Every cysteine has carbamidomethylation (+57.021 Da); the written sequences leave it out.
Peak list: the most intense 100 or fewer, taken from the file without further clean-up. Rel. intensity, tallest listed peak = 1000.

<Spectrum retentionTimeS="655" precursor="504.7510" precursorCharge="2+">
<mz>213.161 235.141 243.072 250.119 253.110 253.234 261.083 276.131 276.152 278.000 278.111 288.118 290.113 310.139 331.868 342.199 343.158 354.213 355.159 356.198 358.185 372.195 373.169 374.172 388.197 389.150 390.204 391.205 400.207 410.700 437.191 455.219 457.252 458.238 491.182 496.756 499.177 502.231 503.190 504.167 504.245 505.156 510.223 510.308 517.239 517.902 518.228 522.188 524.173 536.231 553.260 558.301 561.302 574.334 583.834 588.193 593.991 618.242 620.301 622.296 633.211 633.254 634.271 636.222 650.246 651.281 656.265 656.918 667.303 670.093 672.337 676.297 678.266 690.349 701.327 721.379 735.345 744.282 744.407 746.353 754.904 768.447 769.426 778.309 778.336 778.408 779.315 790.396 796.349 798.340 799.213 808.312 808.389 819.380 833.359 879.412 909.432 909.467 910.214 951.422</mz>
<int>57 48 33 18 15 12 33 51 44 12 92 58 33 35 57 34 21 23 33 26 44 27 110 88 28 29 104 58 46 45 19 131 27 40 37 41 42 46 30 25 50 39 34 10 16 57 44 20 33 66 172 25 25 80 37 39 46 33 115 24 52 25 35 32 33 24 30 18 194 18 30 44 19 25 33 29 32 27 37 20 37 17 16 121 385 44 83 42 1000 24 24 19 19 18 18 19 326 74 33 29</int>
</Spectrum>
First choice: VIENYNEK
Chance of being right: 99%
Modifications: none; Elemental formula: C44H69N11O16; Monoisotopic mass: 1007.4924 Da; Mass error: -4.9 ppm; Precursor neutral mass: 1007.487 Da; Cleavage: one end was not made by the enzyme; Residues the ladder does not order: E7-K8
Explained peaks: 796.35 y6, 778.34 y6-H2O, 909.43 y7, 667.30 y5, 553.26 y4, 455.22 y7++, 373.17 y3-NH3, 390.20 y3, 278.11 internal NY, 536.23 y4-NH3, 391.21 y3 iso1, 213.16 b2, 276.15 y2, 342.20 b3, 372.20 y3-H2O, 250.12 internal NY-CO

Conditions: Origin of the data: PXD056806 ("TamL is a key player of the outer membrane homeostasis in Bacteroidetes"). organism=Flavobacterium johnsoniae. Experimental condition: medium: CYE medium. Cleavage enzyme: trypsin. MS used: timsTOF Pro.